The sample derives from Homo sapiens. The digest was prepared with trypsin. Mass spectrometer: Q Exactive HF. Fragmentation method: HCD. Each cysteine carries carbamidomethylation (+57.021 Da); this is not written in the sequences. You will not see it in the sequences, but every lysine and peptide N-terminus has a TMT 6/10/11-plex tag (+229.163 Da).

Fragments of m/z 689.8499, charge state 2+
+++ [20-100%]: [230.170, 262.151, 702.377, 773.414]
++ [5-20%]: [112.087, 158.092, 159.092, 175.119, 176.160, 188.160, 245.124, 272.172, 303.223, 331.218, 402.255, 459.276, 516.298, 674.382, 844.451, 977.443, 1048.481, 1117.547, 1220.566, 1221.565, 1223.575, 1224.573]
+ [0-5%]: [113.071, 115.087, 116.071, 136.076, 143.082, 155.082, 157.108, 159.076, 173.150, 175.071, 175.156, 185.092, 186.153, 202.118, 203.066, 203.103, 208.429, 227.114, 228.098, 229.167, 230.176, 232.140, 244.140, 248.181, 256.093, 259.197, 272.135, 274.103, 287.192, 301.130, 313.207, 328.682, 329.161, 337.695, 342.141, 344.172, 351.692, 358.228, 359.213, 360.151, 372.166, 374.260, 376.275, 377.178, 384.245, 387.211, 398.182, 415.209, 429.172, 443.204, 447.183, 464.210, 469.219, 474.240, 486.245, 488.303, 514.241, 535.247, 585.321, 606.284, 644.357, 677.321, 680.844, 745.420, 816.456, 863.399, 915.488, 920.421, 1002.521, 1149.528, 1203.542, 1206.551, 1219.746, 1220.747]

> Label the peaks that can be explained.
{"175.12": "y1", "262.15": "y2", "377.18": "y3", "464.21": "y4", "535.25": "y5", "606.28": "y6", "677.32": "y7", "863.40": "y8", "920.42": "y9", "977.44": "y10", "1048.48": "y11", "331.22": "b1", "402.26": "b2", "459.28": "b3", "516.30": "b4", "702.38": "b5", "773.41": "b6", "844.45": "b7", "915.49": "b8", "1002.52": "b9", "1117.55": "b10", "157.11": "y1-H2O", "158.09": "y1-NH3", "244.14": "y2-H2O", "245.12": "y2-NH3", "360.15": "y3-NH3", "447.18": "y4-NH3", "384.25": "b2-H2O", "303.22": "a1", "374.26": "a2", "488.30": "a4", "674.38": "a5", "745.42": "a6", "816.46": "a7", "680.84": "parent-H2O²⁺", "115.09": "internal AA-CO", "143.08": "internal AA", "159.08": "internal AS", "175.07": "internal SD-CO", "203.07": "internal SD", "256.09": "internal ASD-H2O", "274.10": "internal ASD", "301.13": "internal GGW", "329.16": "internal WAA", "372.17": "internal AGGW", "112.09": "immonium R-NH3", "159.09": "immonium W", "230.17": "whole tag"}

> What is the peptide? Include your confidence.
TAGGWAAASDSR - 0.99

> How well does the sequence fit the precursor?
The theoretical value, m/z 689.8493, yields a relative error of +0.9 ppm.

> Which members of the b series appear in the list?
b1, b2, b3, b4, b5, b6, b7, b8, b9 and b10.

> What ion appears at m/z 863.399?
What appears at m/z 863.399 is y8, namely the last 8 residues (WAAASDSR), charge 1+.